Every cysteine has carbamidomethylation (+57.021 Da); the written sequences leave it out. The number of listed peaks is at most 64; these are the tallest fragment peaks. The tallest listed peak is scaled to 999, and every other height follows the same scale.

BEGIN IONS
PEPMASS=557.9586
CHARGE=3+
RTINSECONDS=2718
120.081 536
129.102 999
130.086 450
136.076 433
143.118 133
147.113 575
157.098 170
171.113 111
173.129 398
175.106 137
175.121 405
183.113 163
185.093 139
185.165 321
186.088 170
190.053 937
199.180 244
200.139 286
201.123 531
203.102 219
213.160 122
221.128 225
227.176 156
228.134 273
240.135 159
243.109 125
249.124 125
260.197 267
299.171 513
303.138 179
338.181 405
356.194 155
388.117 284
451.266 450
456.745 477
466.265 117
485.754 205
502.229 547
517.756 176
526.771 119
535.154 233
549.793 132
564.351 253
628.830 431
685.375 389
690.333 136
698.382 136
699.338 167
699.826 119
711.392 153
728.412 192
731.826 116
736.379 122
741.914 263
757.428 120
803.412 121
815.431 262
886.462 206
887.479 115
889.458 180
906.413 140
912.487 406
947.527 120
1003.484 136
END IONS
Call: [Acetyl]-M[Oxidation]ILSEDKVHESVVK
Match confidence: fairly high
Monoisotopic mass: 1670.8549 Da | Precursor error: -0.6 ppm | Bonds covered: 6 of 13 | Taxon: Nasonia vitripennis | Neutral mass: 1670.854 Da | Residues the ladder does not order: S4-V8, H9-S11
Matched peaks:
129.102	y1-18
190.053	b1
147.113	y1
130.086	y1-17
628.830	y11^2+
173.129	y3^2+
685.375	y12^2+
741.914	y13^2+
303.138	b2
698.382	y6

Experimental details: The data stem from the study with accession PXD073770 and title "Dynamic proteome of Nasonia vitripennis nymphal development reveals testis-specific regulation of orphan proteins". The analysed material came from Nasonia vitripennis. The sample was digested using trypsin. Mass spectrometer: Q Exactive HF.